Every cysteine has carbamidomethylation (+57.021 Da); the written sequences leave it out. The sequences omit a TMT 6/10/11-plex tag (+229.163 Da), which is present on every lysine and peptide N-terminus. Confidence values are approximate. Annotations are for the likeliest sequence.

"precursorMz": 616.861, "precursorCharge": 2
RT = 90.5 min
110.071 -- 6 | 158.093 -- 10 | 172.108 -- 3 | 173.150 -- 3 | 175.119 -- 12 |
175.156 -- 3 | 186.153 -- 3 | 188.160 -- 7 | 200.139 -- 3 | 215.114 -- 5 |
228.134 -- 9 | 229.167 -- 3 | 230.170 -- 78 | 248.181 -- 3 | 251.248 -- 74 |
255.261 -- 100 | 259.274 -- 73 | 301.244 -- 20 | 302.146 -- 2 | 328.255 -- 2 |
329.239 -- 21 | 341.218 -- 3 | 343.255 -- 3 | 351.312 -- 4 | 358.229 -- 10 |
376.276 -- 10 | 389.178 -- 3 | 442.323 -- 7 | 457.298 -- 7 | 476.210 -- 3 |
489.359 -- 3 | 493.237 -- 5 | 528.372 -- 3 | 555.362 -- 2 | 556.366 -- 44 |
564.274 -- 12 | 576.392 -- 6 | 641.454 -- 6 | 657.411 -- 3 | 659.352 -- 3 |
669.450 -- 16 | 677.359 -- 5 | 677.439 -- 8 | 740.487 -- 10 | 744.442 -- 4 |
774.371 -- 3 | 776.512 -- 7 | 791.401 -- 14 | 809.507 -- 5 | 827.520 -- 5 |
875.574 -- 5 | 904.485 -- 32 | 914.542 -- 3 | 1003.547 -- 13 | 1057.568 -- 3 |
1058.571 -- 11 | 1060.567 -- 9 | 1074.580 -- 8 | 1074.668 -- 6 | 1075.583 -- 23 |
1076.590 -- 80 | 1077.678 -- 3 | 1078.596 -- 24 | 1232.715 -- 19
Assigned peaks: y1-NH3 (158.093); y1 (175.119); y2-NH3 (215.114); tag ion (230.170); a1 (301.244); y3-NH3 (302.146); b1 (329.239); LNI internal (341.218); y4-NH3 (389.178); b2 (442.323); y5-NH3 (476.210); y5 (493.237); a3 (528.372); b3 (556.366); y6 (564.274); a4 (641.454); y7-H2O (659.352); b4 (669.450); y7 (677.359); b5 (740.487); y8-NH3 (774.371); y8 (791.401); b6-H2O (809.507); b6 (827.520); y9 (904.485); precursor (1232.715)
Sequences that fit:
1) VLNIASSSGR | high, 99%
Formula: C49[13C]4H94N15[15N]O17; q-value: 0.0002; Taxon: Mytilus galloprovincialis; Stretches of unproven order: S7-G9

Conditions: The sample was sourced from Mytilus galloprovincialis. Sample details: run type: fraction series; material: gills; mixed conditions: control, solvent control (acetone) and TDCPP 10 µg/L at 7 and 28 days; extract: high pH reversed-phase peptide fraction; fraction: fraction 7. Peptides were generated by digestion with trypsin. The data come from LTQ Orbitrap Elite.